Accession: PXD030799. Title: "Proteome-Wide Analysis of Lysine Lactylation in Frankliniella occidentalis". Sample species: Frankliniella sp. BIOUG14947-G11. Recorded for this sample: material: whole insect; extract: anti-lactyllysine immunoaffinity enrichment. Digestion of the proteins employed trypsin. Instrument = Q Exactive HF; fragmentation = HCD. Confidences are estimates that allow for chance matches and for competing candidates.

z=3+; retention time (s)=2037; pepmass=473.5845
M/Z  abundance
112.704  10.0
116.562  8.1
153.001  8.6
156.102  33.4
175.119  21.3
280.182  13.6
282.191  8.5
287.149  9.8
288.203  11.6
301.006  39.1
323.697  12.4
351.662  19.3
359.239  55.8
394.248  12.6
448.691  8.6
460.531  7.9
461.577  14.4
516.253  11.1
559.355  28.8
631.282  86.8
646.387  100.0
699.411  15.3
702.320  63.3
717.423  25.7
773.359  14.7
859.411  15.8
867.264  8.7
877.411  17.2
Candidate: FRPDDAASK(lac)ALR, 0.90
Modifications: lactylation on K9 | Calculated monoisotopic mass: 1417.7314 Da | Precursor mass error: +0.2 ppm | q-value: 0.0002 | Measured neutral mass: 1417.732 Da | Residues the ladder does not order: F1-D4
Fragment ions: 175.119 (y1 +R) | 288.203 (y2 +L) | 359.239 (y3 +A) | 559.355 (y4 +K(lac)) | 280.182 (y4 2+) | 646.387 (y5 +S) | 323.697 (y5 2+) | 717.423 (y6 +A) | 516.253 (b4) | 631.282 (b5 +D) | 702.320 (b6 +A) | 351.662 (b6 2+) | 773.359 (b7 +A) | 699.411 (y6-H2O) | 287.149 (b2-NH3)